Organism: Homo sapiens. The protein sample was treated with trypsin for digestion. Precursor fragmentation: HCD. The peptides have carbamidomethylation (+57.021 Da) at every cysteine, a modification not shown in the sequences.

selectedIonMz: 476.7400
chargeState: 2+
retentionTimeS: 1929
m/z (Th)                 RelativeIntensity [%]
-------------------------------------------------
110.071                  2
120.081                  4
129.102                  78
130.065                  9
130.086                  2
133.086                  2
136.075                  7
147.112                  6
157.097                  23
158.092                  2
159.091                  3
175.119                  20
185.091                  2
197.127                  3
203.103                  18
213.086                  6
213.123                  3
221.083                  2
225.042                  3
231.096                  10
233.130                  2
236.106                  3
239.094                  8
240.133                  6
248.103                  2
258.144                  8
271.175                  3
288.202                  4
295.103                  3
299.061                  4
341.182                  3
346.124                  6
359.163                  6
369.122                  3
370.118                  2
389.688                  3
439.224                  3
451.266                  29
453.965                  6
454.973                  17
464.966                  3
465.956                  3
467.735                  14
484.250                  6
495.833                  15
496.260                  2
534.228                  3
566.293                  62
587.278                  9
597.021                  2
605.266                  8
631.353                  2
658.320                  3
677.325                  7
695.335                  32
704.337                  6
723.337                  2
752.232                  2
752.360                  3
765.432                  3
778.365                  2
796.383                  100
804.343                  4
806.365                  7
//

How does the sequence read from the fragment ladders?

A precursor at m/z 476.7400 with charge 2+ means a neutral mass of 951.465 Da.

Start at 19.018 (water plus a proton) and follow the y series from the C-terminus:
y1 175.119: +156.101 = R
y2 288.202: +113.083 = L/I
y3 451.266: +163.064 = Y
y4 566.293: +115.027 = D
y5 695.335: +129.042 = E
y6 796.383: +101.048 = T
Delta (MH+ - last y): 156.09 = possibly R, or G + V (order not shown)

b ions in order from the N-terminus, measured from a proton (1.007):
b(n) 157.097: +156.090 = possibly R, or G + V (order not shown)
b(n) 258.144: +101.047 = T
b(n) 778.365: +520.221 = a stretch that the mass alone does not identify
Gap from the last b ion to MH+ - H2O: 156.10 = R

Putting the steps together: [156.090 Da]TEDYLR. This is not a full sequence. Leu and Ile weigh the same, so both are written L.

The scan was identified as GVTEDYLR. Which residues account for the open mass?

GV weighs 156.090, for the gap of 156.090.
Its calculated mass is 951.466 Da, and the precursor gives 951.465.

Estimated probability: 99%
Annotated peaks: y1 = 175.119, y2 = 288.202, y3 = 451.266, y4 = 566.293, y5 = 695.335, y6 = 796.383, b2 = 157.097, b3 = 258.144, b7 = 778.365, y1-NH3 = 158.092, y2-NH3 = 271.175, y5-H2O = 677.325, y6-H2O++ = 389.688, y7-H2O++ = 439.224, b3-H2O = 240.133, a2 = 129.102, precursor-H2O++ = 467.735, internal-TE-CO = 203.103, internal-TE-H2O = 213.086, internal-TE = 231.096, internal-TED = 346.124, immonium Y = 136.075